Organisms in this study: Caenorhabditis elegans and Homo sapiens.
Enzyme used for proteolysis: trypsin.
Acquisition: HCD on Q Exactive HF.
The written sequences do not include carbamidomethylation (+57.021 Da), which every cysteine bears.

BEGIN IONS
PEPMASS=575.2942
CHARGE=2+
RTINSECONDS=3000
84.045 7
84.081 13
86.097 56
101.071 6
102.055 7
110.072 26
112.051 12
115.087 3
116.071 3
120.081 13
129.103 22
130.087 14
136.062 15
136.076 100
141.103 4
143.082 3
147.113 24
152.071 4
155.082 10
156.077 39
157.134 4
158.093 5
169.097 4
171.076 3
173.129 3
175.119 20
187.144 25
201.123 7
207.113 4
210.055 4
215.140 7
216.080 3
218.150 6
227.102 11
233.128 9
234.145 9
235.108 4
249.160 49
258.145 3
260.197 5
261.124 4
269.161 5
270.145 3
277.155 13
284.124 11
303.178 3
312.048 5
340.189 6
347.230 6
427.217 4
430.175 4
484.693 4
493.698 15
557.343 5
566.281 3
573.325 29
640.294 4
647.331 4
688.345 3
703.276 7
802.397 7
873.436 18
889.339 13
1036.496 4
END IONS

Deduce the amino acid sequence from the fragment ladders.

A neutral mass of 1148.574 Da follows from the precursor at m/z 575.2942 with charge 2+.

Series: y; read from: C-terminus; start: water plus a proton (19.018):
y1 147.113: +128.095 = K
y2 234.145: +87.032 = S
y3 347.230: +113.085 = L/I
y5 573.325: +226.095 = a gap consistent with E + P
y7 802.397: +229.072 = a gap consistent with D + N
y8 873.436: +71.039 = A
y9 1036.496: +163.060 = Y
The whole peptide (MH+) lies 113.09 above the last y ion, matching L/I

Partial sequence: LYA{229.072}{226.095}LSK. Read L as L or I.

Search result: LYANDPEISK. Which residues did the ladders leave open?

- ND: calculated 229.070, observed 229.072
- PE: calculated 226.095, observed 226.095
Peptide mass: 1148.571 Da (calculated).

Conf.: confident, 99%
Explained peaks: 84.05: E-H2O immonium, 84.08: K-NH3 immonium, 86.10: L/I immonium, 102.06: E immonium, 129.10: y1-H2O, 130.09: y1-NH3, 136.08: Y immonium, 147.11: y1, 173.13: IS-CO internal, 201.12: IS internal, 207.11: YA-CO internal, 227.10: PE internal, 234.15: y2, 235.11: YA internal, 249.16: a2, 277.16: b2, 340.19: PEI internal, 347.23: y3, 427.22: PEIS internal, 573.33: y5, 802.40: y7, 873.44: y8, 1036.50: y9